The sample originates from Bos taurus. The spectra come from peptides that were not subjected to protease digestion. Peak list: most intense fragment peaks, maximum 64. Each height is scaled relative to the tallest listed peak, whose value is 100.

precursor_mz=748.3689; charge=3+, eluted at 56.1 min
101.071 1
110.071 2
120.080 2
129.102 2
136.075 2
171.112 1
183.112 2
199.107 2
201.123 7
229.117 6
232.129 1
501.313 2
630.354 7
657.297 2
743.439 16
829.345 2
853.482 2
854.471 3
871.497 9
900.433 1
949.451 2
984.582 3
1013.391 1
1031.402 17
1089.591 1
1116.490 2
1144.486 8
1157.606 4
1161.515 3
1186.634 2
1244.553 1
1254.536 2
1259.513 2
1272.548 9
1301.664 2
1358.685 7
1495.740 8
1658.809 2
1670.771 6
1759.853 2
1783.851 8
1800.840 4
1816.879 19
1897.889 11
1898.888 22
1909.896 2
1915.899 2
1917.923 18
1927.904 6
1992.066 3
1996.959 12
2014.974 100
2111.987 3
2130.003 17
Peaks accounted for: 101.071 [Imm-Q], 110.071 [Imm-H], 136.075 [Imm-Y], 171.112 [int PT-CO], 199.107 [int PT], 201.123 [a2], 229.117 [b2], 232.129 [y2], 501.313 [y4], 630.354 [y5], 657.297 [int PTGTYH], 743.439 [y6], 853.482 [y7-H2O], 854.471 [y7-NH3], 871.497 [y7], 900.433 [y16-NH3++], 984.582 [y8], 1116.490 [a11], 1144.486 [b11], 1186.634 [y10], 1259.513 [b12], 1301.664 [y11], 1358.685 [y12], 1495.740 [y13], 1658.809 [y14], 1759.853 [y15], 1816.879 [y16], 1898.888 [b17], 1917.923 [y17], 1996.959 [y18-H2O], 2014.974 [y18], 2111.987 [y19-H2O], 2130.003 [y19]
Top hit: IDPTGTYHGDSDLQLERINV (0.99)
Monoisotopic mass: 2242.0866 Da
Precursor mass error: -0.8 ppm
Share of listed intensity explained: 77%
Bonds covered: 18 of 19
Neutral mass: 2242.085 Da